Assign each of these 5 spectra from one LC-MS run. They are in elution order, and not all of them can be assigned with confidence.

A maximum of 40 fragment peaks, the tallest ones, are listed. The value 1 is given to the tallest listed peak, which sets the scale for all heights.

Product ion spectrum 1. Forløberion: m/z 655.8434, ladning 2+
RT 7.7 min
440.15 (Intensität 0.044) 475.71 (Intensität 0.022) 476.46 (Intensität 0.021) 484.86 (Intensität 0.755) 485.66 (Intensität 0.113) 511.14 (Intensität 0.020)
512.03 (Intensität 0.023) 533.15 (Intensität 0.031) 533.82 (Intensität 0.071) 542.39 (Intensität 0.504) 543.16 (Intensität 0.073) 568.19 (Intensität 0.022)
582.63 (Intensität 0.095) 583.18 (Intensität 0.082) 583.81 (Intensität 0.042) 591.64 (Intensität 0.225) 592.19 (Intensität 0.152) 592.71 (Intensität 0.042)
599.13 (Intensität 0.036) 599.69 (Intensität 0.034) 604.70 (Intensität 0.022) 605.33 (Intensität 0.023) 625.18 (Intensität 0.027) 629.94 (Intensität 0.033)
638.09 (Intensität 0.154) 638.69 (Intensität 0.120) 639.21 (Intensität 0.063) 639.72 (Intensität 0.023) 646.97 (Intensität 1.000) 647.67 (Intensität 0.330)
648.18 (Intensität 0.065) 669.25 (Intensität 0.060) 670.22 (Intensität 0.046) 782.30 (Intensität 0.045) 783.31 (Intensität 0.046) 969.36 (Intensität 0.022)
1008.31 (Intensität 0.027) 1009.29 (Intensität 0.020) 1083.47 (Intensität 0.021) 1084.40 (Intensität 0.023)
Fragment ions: b(5)-NH3 511.14, y(12)²⁺ 542.39, b(13)²⁺ 582.63, y(7) 583.18, prec-H2O²⁺ 646.97, prec-NH3²⁺ 647.67, y(9) 783.31, y(12) 1083.47
Likeliest peptide: VQGRSEAGAGPGPK (55%)
Neutral mass: 1309.672 Da

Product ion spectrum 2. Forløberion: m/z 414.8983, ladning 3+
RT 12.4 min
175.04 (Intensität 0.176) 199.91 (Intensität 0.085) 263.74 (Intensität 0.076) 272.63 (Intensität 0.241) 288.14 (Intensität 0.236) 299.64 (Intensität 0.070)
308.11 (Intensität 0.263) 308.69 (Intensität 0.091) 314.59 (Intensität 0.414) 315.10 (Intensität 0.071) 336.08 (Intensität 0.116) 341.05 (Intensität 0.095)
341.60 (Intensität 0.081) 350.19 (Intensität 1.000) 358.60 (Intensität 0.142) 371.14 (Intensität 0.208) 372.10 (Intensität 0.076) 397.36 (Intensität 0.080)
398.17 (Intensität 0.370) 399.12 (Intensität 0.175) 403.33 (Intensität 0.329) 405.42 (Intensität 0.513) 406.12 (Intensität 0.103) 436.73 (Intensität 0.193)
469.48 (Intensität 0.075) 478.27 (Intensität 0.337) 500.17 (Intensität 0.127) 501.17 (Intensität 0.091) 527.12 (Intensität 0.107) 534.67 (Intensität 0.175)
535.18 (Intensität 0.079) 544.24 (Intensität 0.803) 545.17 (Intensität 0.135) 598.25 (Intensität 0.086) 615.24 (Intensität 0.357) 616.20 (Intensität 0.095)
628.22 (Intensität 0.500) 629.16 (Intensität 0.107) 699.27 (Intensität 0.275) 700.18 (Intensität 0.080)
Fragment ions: y(1) 175.04, y(2) 288.14, b(6)²⁺ 308.11, y(5)²⁺ 314.59, b(4) 371.14, y(7)²⁺ 436.73, b(9)²⁺ 478.27, b(5) 500.17, b(10)²⁺ 534.67, b(6) 615.24, b(6) isotope 616.20, y(5) 628.22, y(5) isotope 629.16
Likeliest peptide: SLGLEDPSRLR (95%)
Molecular formula: C52H91N17O18
Share of listed intensity explained: 37%
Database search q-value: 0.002
Neutral mass: 1241.673 Da

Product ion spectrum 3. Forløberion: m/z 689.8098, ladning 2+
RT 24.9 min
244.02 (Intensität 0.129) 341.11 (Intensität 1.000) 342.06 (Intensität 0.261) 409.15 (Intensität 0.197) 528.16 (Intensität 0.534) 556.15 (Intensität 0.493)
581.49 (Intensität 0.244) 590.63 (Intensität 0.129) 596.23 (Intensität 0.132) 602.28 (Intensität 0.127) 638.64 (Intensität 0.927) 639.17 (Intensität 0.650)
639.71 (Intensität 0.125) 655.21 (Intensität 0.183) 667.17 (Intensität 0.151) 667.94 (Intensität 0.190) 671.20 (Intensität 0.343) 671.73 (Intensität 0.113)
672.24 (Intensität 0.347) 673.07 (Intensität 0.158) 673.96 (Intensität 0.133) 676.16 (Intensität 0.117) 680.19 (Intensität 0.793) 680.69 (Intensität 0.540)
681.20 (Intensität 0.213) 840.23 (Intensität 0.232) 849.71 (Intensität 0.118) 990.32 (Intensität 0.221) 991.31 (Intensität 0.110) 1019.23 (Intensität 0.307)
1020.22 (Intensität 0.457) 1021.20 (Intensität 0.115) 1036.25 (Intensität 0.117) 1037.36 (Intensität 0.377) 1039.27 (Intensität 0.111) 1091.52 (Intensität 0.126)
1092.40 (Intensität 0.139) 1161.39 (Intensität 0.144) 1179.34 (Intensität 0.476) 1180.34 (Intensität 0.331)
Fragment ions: y(2) 244.02, y(3) 341.11, y(11)²⁺ 590.63, y(5) 602.28, y(12)²⁺ 639.17, prec-H2O²⁺ 680.69, y(9) 990.32, y(9) isotope 991.31, b(10)-H2O 1020.22, b(10)-H2O isotope 1021.20
Likeliest peptide: TPSCGDICNFPPK (99%)
Molecular formula: C59H91N15O19S2
Share of listed intensity explained: 30%
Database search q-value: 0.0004
Neutral mass: 1377.605 Da

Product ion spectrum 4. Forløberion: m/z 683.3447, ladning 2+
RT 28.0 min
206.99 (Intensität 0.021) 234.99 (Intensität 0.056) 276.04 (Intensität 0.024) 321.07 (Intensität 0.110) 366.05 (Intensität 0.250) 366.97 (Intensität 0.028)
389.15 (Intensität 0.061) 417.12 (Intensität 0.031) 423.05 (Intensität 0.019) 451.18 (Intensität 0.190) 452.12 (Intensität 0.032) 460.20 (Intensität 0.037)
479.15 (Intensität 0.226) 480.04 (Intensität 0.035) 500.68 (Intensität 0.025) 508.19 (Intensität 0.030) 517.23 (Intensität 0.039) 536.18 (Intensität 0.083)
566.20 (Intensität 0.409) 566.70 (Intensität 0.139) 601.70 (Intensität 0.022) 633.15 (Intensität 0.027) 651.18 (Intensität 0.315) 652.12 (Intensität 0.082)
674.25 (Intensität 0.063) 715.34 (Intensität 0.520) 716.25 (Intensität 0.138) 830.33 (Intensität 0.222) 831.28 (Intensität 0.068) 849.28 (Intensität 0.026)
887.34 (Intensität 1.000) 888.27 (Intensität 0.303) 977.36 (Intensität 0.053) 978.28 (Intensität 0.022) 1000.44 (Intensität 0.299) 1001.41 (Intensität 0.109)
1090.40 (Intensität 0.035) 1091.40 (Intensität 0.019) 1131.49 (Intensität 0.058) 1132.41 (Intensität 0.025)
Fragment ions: b(4) 389.15, a(5) 508.19, y(5) 517.23, b(5) 536.18, y(11)-H2O²⁺ 566.20, b(6)-H2O 633.15, b(6) 651.18, b(6) isotope 652.12, prec-H2O²⁺ 674.25, y(7) 715.34, y(7) isotope 716.25, y(8) 830.33, b(8) 849.28, y(9) 977.36, y(9) isotope 978.28, y(11)-H2O 1131.49
Likeliest peptide: ICATFDTPNAKGK (90%)
Molecular formula: C59H96N16O19S
Share of listed intensity explained: 41%
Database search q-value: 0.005
Neutral mass: 1364.675 Da

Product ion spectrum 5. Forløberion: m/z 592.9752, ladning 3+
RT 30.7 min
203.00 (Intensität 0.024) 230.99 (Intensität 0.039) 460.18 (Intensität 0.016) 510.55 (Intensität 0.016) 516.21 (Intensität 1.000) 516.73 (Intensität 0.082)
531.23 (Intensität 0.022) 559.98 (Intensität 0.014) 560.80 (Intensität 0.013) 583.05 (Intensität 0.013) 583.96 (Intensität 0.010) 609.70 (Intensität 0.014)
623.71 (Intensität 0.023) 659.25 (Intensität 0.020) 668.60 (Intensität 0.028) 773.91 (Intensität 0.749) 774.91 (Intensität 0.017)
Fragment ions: a(2) 203.00, b(2) 230.99, y(14)³⁺ 516.73, y(5) 531.23, b(11)²⁺ 623.71, b(12)²⁺ 659.25, y(12)²⁺ 668.60, y(14)²⁺ 773.91
Likeliest peptide: VMPICLPSKNYAEVGR (90%)
Molecular formula: C78H129N21O22S2
Share of listed intensity explained: 47%
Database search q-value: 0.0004
Neutral mass: 1775.904 Da

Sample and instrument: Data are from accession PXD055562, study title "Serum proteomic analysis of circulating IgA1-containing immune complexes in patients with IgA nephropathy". organism=Homo sapiens. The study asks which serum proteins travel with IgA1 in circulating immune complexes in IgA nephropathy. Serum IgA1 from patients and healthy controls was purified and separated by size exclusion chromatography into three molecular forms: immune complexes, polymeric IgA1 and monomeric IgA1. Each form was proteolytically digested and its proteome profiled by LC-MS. enzyme=trypsin. Acquisition was done on LTQ Orbitrap Velos. Fragment tolerance: 0.5 m/z.